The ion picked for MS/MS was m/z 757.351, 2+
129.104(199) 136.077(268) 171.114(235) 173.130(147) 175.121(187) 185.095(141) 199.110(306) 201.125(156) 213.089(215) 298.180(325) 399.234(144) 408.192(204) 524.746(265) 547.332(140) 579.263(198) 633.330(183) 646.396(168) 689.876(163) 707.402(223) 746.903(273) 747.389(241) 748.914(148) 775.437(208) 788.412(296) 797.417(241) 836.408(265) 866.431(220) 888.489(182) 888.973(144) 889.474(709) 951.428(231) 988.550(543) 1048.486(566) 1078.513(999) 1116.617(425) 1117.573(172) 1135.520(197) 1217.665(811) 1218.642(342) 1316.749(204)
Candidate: GSAGYPDFTNPTMR
Confidence: tentative, 50%
Assignments:
1078.513,y9
136.077,imm Y
866.431,y7
175.121,y1

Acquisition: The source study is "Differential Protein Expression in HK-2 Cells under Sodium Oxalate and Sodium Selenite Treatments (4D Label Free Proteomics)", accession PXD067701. Sample from Homo sapiens. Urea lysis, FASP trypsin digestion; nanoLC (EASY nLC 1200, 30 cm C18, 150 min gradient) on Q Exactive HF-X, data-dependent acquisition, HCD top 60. Sample details: strain: HK-2; material: cells. Digestion protease: trypsin. Acquired with HCD fragmentation.